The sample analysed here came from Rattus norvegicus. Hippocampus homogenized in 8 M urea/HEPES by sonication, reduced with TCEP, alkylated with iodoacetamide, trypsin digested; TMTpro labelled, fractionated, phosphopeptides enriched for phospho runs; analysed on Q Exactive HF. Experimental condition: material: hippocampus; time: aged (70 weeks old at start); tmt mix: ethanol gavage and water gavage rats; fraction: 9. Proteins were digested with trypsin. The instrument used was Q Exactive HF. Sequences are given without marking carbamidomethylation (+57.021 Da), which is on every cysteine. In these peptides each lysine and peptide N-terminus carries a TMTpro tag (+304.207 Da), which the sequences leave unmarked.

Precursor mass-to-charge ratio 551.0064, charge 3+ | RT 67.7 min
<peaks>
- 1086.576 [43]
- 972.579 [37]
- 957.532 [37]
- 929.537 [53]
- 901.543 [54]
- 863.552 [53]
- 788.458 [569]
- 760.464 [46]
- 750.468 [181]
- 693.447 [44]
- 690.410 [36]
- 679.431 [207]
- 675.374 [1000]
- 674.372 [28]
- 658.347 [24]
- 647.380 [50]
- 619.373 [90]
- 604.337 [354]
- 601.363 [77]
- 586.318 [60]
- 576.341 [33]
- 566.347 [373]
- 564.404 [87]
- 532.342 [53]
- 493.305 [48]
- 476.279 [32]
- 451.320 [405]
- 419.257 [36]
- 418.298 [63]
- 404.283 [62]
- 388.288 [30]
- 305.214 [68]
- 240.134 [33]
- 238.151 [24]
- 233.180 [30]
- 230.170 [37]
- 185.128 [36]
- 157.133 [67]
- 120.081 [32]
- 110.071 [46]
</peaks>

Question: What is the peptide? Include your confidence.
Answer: NGQALLALDK
Match confidence: 0.99

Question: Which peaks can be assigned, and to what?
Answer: internal-AL-CO 157.133, internal-AL 185.128, tag ion 305.214, b1 419.257, y1 451.320, b2 476.279, y2 566.347, a3 576.341, b3 604.337, a4 647.380, b4-NH3 658.347, b4 675.374, y3 679.431, y4 750.468, a5 760.464, b5 788.458, y5 863.552, b6 901.543, b7 972.579

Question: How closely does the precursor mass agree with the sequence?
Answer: m/z (calc) = 551.0060; error = +0.7 ppm.